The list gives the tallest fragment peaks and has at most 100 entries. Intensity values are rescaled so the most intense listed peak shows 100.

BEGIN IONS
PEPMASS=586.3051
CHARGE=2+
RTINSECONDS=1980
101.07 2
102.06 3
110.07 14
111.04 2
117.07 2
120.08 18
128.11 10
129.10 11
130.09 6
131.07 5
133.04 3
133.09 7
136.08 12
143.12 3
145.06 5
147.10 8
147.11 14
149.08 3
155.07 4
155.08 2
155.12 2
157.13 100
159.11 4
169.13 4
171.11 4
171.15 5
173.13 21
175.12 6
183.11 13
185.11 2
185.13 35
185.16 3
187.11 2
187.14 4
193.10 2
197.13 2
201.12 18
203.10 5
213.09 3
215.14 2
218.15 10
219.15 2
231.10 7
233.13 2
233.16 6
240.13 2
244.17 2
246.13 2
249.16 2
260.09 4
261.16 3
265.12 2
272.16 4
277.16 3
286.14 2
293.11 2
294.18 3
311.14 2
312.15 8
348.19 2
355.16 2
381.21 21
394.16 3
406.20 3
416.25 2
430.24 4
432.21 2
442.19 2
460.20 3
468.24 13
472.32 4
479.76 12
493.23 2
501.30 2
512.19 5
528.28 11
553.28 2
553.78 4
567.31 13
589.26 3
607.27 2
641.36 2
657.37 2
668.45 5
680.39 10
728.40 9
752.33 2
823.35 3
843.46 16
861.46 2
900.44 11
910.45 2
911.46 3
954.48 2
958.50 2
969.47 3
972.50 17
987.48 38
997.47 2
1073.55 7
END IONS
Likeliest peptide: ALSGDSLFYAK, 99%
Modified residues: none; Mass error: +3.0 ppm; Matched intensity: 50%; Cleavages seen: 8 of 10; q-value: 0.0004; Measured neutral mass: 1170.596 Da; Residues whose order the peaks leave open: A1-L2, G4-D5
Peak identities: 147.11 = y1 | 218.15 = y2 | 381.21 = y3 | 528.28 = y4 | 641.36 = y5 | 728.40 = y6 | 900.44 = y8 | 987.48 = y9 | 185.13 = b2 | 272.16 = b3 | 129.10 = y1-18 | 130.09 = y1-17 | 201.12 = y2-17 | 969.47 = y9-18 | 157.13 = a2 | 244.17 = a3 | 117.07 = internal SG-28 | 145.06 = internal SG | 233.16 = internal LF-28 | 260.09 = internal SGD | 261.16 = internal LF | 311.14 = internal FY | 348.19 = internal SLF | 120.08 = imm. F | 136.08 = imm. Y

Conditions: The sample was obtained from Arabidopsis thaliana. Conditions of this sample: material: anthers; time: flower stage 12-15; genotype: QQS overexpression (35S:QQS-GFP); extract: anti-GFP immunoprecipitation. The proteins were cleaved with trypsin. Spectra were acquired by HCD fragmentation; the instrument was LTQ.